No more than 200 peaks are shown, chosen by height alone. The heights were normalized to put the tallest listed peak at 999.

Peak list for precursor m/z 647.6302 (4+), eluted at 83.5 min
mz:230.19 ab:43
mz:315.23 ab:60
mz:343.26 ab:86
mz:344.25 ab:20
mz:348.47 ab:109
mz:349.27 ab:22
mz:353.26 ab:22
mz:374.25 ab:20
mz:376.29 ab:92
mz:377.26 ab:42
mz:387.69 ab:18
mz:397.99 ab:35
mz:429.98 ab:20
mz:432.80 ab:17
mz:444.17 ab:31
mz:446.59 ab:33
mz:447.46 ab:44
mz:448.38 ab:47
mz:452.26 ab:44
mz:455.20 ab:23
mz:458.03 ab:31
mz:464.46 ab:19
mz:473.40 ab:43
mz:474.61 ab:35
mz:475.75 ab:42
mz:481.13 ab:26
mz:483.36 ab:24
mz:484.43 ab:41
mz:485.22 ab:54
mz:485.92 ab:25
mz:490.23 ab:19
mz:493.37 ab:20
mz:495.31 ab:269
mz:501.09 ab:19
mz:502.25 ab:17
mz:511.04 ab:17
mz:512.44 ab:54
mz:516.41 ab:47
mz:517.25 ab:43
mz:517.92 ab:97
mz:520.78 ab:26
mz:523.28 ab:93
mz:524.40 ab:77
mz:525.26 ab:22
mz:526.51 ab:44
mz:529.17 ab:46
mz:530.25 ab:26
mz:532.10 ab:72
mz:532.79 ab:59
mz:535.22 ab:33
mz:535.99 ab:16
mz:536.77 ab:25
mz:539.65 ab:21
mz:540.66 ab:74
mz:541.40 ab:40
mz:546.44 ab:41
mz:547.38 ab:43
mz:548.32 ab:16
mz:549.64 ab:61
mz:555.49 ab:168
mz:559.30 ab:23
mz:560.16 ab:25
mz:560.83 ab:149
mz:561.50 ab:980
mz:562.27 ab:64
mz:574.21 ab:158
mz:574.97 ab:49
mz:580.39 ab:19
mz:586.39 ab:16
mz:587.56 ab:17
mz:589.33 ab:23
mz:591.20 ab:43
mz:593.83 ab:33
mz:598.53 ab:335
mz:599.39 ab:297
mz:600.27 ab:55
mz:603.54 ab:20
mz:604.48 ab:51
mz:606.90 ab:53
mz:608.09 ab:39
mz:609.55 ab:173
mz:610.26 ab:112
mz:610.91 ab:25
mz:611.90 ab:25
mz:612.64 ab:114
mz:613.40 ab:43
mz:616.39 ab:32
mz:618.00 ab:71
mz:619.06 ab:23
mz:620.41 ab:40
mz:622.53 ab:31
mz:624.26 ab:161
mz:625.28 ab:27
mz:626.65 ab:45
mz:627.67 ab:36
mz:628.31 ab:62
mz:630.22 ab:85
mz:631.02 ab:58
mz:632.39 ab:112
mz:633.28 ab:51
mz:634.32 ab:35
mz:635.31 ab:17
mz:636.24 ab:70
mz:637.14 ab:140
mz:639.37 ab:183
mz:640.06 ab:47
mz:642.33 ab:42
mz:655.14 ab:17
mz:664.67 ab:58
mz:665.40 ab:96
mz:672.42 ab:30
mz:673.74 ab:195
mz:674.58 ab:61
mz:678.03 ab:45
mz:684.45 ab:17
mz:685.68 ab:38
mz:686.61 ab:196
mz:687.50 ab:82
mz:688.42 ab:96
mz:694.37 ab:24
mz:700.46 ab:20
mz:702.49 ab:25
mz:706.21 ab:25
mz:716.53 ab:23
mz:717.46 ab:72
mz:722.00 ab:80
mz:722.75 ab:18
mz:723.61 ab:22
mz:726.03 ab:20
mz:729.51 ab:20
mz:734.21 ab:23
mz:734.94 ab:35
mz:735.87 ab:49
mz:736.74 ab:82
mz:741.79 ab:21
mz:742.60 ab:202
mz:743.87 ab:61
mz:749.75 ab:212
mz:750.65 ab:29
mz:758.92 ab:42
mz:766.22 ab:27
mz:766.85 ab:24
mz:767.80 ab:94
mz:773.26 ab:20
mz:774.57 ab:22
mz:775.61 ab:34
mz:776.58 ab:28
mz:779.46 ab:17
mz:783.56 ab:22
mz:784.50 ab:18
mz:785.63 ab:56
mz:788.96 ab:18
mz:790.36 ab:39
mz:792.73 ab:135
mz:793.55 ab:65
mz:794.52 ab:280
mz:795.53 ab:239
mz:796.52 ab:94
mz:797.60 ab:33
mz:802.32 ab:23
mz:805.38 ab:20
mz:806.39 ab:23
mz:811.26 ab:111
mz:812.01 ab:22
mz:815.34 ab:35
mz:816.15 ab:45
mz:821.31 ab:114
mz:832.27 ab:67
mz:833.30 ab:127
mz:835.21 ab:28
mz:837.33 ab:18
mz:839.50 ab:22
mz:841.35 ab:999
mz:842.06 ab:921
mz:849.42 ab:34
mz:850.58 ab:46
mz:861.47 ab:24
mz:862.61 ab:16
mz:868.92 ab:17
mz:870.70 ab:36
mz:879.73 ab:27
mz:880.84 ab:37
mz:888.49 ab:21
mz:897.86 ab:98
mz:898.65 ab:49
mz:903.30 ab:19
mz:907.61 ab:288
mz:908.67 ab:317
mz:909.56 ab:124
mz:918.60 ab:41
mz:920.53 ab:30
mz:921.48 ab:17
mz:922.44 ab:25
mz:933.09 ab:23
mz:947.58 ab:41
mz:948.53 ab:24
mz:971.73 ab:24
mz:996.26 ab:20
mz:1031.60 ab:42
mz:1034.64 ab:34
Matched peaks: y13^2+ 841.35, b4 598.53, b7 907.61, b6 794.52, y11^3+ 495.31, y10^2+ 673.74, y9^2+ 609.55, y12^2+ 792.73, y14^2+ 897.86, y1 376.29, b1 343.26, y2 473.40
Peptide call: [+229.1629]-IPSAPVIPTHQASVTTERPK[+229.1629]
Certainty: 99%
Runners-up: nothing close
Chemical formula: C110[13C]8H197N29[15N]2O33; Calculated monoisotopic mass: 2586.4899 Da; Mass error: +0.7 ppm; Intensity explained: 21%; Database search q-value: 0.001; Protein: Oxysterol-binding protein-related protein 7 (OSBPL7, Q9BZF2); Location: 224-243; Protein's organism: Homo sapiens; Stretches of unproven order: P2-A4, P5-V6, A12-R18

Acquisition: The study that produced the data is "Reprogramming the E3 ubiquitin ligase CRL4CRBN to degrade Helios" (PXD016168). Sample source (organism): Homo sapiens. Protein digestion was performed with trypsin. Data were collected with CID fragmentation on Orbitrap Fusion Lumos. Fragment masses are of low resolution, good to about 0.5 m/z.